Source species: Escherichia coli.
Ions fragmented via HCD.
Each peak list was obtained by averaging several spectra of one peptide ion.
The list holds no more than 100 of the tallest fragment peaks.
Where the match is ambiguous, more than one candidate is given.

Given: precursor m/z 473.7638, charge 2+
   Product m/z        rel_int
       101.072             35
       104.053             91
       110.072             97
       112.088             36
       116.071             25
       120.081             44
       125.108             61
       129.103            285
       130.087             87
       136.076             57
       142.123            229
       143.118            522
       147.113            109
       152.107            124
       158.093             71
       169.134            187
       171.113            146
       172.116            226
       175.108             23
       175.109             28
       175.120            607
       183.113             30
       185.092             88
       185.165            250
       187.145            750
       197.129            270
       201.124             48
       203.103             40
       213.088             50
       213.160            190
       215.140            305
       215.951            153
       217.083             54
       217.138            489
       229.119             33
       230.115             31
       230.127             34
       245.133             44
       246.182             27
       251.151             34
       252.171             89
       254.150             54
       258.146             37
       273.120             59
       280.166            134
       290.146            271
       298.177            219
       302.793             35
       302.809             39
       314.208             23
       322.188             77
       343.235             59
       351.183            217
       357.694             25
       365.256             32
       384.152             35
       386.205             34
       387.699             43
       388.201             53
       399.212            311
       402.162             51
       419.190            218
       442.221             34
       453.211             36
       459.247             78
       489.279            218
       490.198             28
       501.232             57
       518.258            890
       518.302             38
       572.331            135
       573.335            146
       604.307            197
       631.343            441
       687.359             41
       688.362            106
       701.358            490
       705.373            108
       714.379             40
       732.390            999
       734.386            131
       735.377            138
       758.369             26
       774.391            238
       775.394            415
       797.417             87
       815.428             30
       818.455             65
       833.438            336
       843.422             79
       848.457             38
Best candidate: LTTIVEDR
Probability: 99%
Other contenders: -
Modifications: none
Monoisotopic mass: 945.5131 Da
Explained intensity: 46%
Fragment annotation: {"112.088": "imm(R-17)", "158.093": "y1-17", "175.108": "int TT-28", "175.120": "y1", "185.092": "int TT-18", "185.165": "int IV-28", "187.145": "a2", "197.129": "b2-18", "201.124": "int VE-28", "203.103": "int TT", "213.160": "int IV", "215.140": "b2", "229.119": "int VE", "273.120": "y2-17", "290.146": "y2", "298.177": "b3-18", "314.208": "int TIV", "357.694": "y6-18(2+)", "402.162": "y3-17", "419.190": "y3", "501.232": "y4-17", "518.258": "y4", "631.343": "y5", "714.379": "y6-18", "732.390": "y6", "815.428": "y7-18", "833.438": "y7"}